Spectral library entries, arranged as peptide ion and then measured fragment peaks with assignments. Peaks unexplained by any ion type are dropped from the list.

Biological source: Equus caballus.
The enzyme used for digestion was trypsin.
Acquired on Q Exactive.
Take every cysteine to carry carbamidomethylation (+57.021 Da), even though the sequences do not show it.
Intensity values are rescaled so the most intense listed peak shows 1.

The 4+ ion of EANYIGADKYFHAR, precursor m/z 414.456
BEGIN PEAKS
101.072=0.21 internal GA-CO
102.056=0.14 a1
110.072=0.17 imm. H
120.081=0.17 imm. F
129.066=0.14 internal GA
136.076=1.00 imm. Y
158.093=0.04 y1-NH3
171.113=0.04 internal IG
173.092=0.09 a2
175.119=0.27 y1
183.077=0.30 b2-H2O
186.088=0.08 internal AN
192.111=0.05 y3++
201.087=0.06 b2
209.104=0.06 internal HA
244.130=0.16 internal DK
246.156=0.22 y2
250.119=0.20 internal NY-CO
278.114=0.06 internal NY
285.135=0.09 internal FH
297.120=0.28 b3-H2O
315.130=0.08 b3
355.514=0.05 y9+++
355.849=0.06 y9+++ M+1
366.190=0.06 y3-NH3
383.215=0.27 y3
402.712=0.04 y6-NH3++
411.225=0.13 y6++
448.198=0.04 internal YFH
460.184=0.05 b4-H2O
468.739=0.15 y7++
504.258=0.04 y8++
504.759=0.04 y8++ M+1
530.283=0.47 y4
532.768=0.31 y9++
589.309=0.05 y10++
676.324=0.04 y5-NH3
693.348=0.58 y5
821.443=0.09 y6
936.472=0.07 y7
1064.525=0.03 y9
END PEAKS
How sure: confident

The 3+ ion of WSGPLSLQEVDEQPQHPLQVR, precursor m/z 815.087
BEGIN PEAKS
101.072=0.19 imm. Q
102.055=0.08 imm. E
110.072=0.27 imm. H
127.087=0.18 internal GP-CO
155.082=0.29 internal GP
159.092=0.84 imm. W
173.129=0.11 internal LS-CO
175.119=0.25 y1
183.150=0.24 internal PL-CO
201.124=0.11 internal LS
211.144=0.07 internal PL
217.082=0.10 internal DE-CO
226.119=0.11 internal QP
242.114=0.13 internal SGP
242.150=0.08 internal LQ
245.077=0.12 internal DE
258.109=0.17 internal QE
268.166=0.07 internal GPL
274.188=0.08 y2
280.166=0.09 internal PLS-H2O
298.176=0.09 internal PLS
313.130=0.07 b3-H2O
339.203=0.07 internal PLQ
355.198=0.10 internal SGPL
363.178=0.08 internal PQH
373.136=0.06 internal DEQ
402.247=0.07 y3
458.225=0.08 internal SLQE
487.781=0.14 y8++
515.332=0.06 y4
543.298=0.06 y9-NH3++
612.384=1.00 y5
749.443=0.31 y6
843.418=0.08 y14-NH3++
974.554=0.81 y8
1102.615=0.11 y9
1231.656=0.13 y10
1346.685=0.17 y11
1445.751=0.09 y12
END PEAKS
How sure: confident

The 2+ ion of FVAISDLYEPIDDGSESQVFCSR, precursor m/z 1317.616
BEGIN PEAKS
120.081=0.48 imm. F
136.076=0.16 imm. Y
175.119=0.14 y1
185.129=0.17 internal AI
201.123=0.13 internal IS
219.149=0.42 a2
247.144=0.82 b2
316.150=0.32 internal ISD
318.181=0.73 b3
387.188=0.18 internal AISD
422.183=0.12 y3
569.251=0.33 y4
633.328=0.12 b6
883.410=0.23 y7
1156.505=0.50 y10
1271.537=0.33 y11
1596.701=1.00 y14
1725.734=0.22 y15
1888.794=0.17 y16
1889.786=0.23 y16 M+1
END PEAKS
How sure: confident